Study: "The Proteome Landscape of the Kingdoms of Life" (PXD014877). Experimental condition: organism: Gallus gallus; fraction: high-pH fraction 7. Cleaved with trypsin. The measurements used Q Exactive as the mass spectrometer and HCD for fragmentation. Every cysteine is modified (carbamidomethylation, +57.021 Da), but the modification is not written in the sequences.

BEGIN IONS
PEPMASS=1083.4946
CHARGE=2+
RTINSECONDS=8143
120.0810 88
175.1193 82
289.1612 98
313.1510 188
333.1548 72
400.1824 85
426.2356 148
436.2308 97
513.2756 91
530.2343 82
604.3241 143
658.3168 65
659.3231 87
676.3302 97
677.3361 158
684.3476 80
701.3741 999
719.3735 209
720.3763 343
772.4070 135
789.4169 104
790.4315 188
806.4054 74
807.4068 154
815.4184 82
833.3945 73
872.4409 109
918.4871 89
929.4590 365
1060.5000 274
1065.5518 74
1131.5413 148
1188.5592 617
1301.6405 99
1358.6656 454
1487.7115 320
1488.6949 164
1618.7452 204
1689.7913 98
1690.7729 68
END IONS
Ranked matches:
1. FGQGSAMEGLGAMGGNPPAFNR	99%
Modifications: none | Chemical formula: C92H140N28O29S2 | Theoretical neutral mass: 2164.9782 Da | Matched intensity: 63% | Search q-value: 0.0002 | Precursor neutral mass: 2164.975 Da
What each peak is: 701.3741: y(6)+, 1188.5592: y(12)+, 1358.6656: y(14)+, 929.4590: y(9)+, 1487.7115: y(15)+, 1060.5000: y(10)+, 1618.7452: y(16)+, 1131.5413: y(11)+, 604.3241: y(5)+, 872.4409: y(8)+, 1301.6405: y(13)+, 289.1612: y(2)+, 1689.7913: y(17)+, 436.2308: y(3)+, 120.0810: F immonium, 175.1193: y(1)+, 815.4184: y(7)+, 530.2343: b(6)-H2O+, 684.3476: y(6)-NH3+, 333.1548: b(3)+